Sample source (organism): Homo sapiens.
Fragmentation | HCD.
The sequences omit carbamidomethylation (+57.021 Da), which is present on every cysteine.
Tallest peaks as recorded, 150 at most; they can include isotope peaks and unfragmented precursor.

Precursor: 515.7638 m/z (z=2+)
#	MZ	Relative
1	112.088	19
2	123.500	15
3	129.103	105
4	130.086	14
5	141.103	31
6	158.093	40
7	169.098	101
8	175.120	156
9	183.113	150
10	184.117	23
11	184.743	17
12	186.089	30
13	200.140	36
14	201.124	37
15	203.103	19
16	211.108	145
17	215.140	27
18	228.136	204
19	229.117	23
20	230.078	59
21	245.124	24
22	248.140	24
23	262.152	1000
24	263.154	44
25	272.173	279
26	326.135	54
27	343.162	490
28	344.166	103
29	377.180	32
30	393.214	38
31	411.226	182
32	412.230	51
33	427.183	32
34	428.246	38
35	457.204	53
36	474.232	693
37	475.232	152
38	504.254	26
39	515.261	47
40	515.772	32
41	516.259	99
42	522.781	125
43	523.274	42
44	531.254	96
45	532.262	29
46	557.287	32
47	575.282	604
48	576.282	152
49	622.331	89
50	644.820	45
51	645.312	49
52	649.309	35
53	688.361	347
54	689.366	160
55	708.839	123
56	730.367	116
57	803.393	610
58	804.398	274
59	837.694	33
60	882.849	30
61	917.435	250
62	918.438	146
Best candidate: LNDLTPDSR (confidence 99%)
Modified residues: none | Chemical formula: C42H71N13O17 | Precursor mass error: +3.8 ppm | Matched intensity: 73% | Species: Homo sapiens | Measured neutral mass: 1029.513 Da
Explained peaks:
* 175.120 = y1
* 262.152 = y2
* 377.180 = y3
* 474.232 = y4
* 575.282 = y5
* 688.361 = y6
* 803.393 = y7
* 917.435 = y8
* 228.136 = b2
* 343.162 = b3
* 158.093 = y1-NH3
* 245.124 = y2-NH3
* 457.204 = y4-NH3
* 211.108 = b2-NH3
* 326.135 = b3-NH3
* 200.140 = a2
* 201.124 = internal DL-CO
* 215.140 = internal LT
* 229.117 = internal DL
* 230.078 = internal ND
* 112.088 = immonium R-NH3
* 263.154 = y2 13C
* 344.166 = b3 13C
* 475.232 = y4 13C
* 576.282 = y5 13C
* 689.366 = y6 13C
* 804.398 = y7 13C
* 918.438 = y8 13C